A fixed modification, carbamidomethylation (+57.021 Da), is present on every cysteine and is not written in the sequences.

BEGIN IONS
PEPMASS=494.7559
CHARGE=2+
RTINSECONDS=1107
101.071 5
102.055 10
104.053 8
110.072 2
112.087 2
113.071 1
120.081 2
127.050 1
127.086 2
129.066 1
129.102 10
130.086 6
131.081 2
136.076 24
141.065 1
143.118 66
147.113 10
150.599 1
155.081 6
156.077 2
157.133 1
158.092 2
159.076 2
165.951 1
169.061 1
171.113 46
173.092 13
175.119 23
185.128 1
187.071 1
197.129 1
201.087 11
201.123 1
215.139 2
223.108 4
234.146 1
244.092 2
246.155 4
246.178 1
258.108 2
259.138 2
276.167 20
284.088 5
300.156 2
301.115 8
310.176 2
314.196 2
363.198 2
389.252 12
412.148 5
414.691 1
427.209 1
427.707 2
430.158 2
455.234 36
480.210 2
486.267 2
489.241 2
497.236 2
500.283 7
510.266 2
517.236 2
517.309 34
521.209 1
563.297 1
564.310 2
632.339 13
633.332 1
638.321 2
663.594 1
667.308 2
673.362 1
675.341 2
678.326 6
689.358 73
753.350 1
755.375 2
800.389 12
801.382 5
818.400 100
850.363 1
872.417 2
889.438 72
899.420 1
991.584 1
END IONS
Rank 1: VAEGDQITR
Reliability: 99%
Next best: none in contention
Elemental formula: C40H69N13O16 | Calculated mass: 987.4985 Da | Mass error: -1.3 ppm | Bond coverage: 8 of 8 | Measured neutral mass: 987.497 Da | Order not fixed by the main ion series: none
Annotated peaks:
  101.071 imm. Q
  102.055 imm. E
  112.087 imm. R-NH3
  143.118 a2
  158.092 y1-NH3
  159.076 EG-CO internal
  169.061 EG-H2O internal
  171.113 b2
  173.092 AE-CO internal
  175.119 y1
  187.071 EG internal
  197.129 IT-H2O internal
  201.087 AE internal
  215.139 IT internal
  244.092 DQ internal
  258.108 AEG internal
  259.138 y2-NH3
  276.167 y2
  300.156 b3
  301.115 GDQ internal
  389.252 y3
  430.158 EGDQ internal
  500.283 y4-NH3
  517.309 y4
  632.339 y5
  689.358 y6
  800.389 y7-H2O
  801.382 y7-NH3
  818.400 y7
  872.417 y8-NH3
  889.438 y8

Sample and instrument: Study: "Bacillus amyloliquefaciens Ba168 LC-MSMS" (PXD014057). In terms of species, the sample is from Bacillus amyloliquefaciens. Recorded for this sample: strain: Ba168 (CGMCC 6462); material: culture supernatant proteins; medium: inorganic nitrogen medium (glucose, ammonium sulfate); time: 72 h; extract: ammonium sulfate precipitate, tryptic digest. The proteins had been digested by trypsin. The mass spectrometer used for acquisition was Q Exactive.